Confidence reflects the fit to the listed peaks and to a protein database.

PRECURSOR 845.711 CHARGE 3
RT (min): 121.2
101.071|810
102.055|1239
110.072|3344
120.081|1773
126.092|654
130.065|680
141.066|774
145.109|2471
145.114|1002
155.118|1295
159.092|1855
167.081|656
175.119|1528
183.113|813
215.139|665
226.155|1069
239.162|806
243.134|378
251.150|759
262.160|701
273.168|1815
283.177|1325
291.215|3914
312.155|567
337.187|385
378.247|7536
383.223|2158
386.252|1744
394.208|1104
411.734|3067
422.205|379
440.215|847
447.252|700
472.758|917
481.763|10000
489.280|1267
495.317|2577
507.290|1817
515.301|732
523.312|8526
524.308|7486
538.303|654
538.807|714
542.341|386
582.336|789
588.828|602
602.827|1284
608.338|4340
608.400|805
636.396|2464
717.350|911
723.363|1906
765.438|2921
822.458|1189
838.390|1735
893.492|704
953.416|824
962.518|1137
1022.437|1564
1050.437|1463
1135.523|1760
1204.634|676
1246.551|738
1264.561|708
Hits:
* [+144.1021]-QLHIEGAS[+79.9663]LELS[+79.9663]DDDTESK[+144.1021] (0.99)
Mods: an iTRAQ 4-plex tag on the N-terminus, phosphorylation on S8, phosphorylation on S12 and an iTRAQ 4-plex tag on K19
Bond coverage: 14 of 18
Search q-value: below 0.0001
Protein: Myosin-10 (Myh10, Q61879)
Observed mass: 2534.111 Da
Peaks accounted for: 101.07 immonium Q; 102.06 immonium E; 110.07 immonium H; 145.11 cleaved tag; 215.14 internal-IE-CO; 243.13 internal-IE; 251.15 internal-LH; 262.16 b3^2+; 273.17 b1; 291.22 y1; 378.25 y2; 383.22 b5^2+; 386.25 b2; 411.73 b6^2+; 447.25 b7^2+; 481.76 b8-H3PO4^2+; 489.28 y3-H2O; 495.32 a3; 507.29 y3; 523.31 b3; 538.30 b9-H3PO4^2+; 538.81 b9-H3PO4^2+ isotope; 602.83 b10-H3PO4^2+; 608.34 y4; 608.40 a4; 636.40 b4; 723.36 y5; 765.44 b5; 822.46 b6; 838.39 y6; 893.49 b7; 953.42 y7; 962.52 b8-H3PO4; 1022.44 y8-H3PO4; 1135.52 y9-H3PO4; 1204.63 b10-H3PO4; 1264.56 y10-H3PO4

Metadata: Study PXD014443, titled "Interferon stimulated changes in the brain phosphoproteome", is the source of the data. Sample source (organism): Mus musculus. The study asks how type I interferon (IFN-α) changes protein phosphorylation in the brain. Primary mouse microglia and astrocytes were treated with IFN-α for 0, 5, 15 and 30 min, and cerebella of transgenic GIFN39 mice with brain-targeted IFN-α production were compared with wild-type mice. Conditions were multiplexed with isobaric labels, and peptides were split into phospho-enriched and non-phosphorylated populations with HILIC fractionation. Sample details: material: primary astrocytes; extract: singly phosphorylated peptides; fraction: 2. Digested with trypsin. The spectra were recorded on Q Exactive.